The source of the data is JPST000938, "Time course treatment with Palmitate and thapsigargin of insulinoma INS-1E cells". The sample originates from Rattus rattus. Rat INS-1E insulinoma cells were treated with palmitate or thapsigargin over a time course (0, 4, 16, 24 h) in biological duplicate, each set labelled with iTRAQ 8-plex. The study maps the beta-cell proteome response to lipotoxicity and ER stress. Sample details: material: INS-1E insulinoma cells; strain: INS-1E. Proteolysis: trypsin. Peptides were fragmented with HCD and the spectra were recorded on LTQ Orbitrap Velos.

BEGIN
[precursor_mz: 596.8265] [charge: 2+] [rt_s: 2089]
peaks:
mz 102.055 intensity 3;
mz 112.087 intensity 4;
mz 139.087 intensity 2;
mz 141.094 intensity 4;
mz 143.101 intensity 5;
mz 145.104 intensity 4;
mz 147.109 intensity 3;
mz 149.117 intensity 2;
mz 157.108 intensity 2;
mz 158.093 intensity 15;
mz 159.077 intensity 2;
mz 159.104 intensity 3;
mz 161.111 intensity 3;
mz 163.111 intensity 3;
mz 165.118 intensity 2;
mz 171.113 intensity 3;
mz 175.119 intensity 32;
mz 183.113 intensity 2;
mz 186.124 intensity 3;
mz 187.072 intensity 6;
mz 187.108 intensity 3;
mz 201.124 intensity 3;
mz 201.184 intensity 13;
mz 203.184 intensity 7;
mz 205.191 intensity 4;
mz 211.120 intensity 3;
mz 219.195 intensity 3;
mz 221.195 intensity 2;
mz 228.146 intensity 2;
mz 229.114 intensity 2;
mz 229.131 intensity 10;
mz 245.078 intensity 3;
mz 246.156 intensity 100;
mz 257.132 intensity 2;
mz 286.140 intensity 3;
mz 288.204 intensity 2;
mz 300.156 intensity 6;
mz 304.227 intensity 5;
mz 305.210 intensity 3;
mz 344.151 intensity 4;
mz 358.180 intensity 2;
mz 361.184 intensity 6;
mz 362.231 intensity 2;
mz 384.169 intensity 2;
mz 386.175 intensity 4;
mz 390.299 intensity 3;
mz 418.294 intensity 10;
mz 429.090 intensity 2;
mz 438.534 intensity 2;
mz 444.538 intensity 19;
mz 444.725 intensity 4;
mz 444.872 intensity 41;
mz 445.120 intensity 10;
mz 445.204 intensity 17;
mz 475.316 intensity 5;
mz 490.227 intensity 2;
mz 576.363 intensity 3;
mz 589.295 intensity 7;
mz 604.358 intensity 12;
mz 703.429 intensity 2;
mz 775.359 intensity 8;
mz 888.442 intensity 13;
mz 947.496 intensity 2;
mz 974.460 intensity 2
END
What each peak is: y1 +R = 175.119 | y2 +A = 246.156 | y3 +D = 361.184 | y4 +E = 490.227 | y5 +V = 589.295 | y7 +GE = 775.359 | b1 +[iTRAQ8plex]-L = 418.294 | b2 +G = 475.316 | b3 +E = 604.358 | b4 +V = 703.429 | b6 +ED = 947.496 | y1-H2O = 157.108 | y1-NH3 = 158.093 | y2-H2O = 228.146 | y2-NH3 = 229.131 | a1 = 390.299 | a3 = 576.363 | int(GE-CO) = 159.077 | int(GE) = 187.072 | int(EV-CO) = 201.124 | int(EV) = 229.114 | int(ED) = 245.078 | int(GEV) = 286.140 | int(VED) = 344.151 | immonium E = 102.055 | immonium R-NH3 = 112.087 | whole tag = 305.210
Match: [iTRAQ8plex]-LGEVEDAR
Estimated confidence: 0.99
Modified residues: an iTRAQ 8-plex tag on the N-terminus
Calculated mass: 1191.6402 Da
Precursor error: -1.5 ppm
From protein: Rhomboid domain containing 2 (Rhbdd2, D3ZQG3)
Residues: 153-160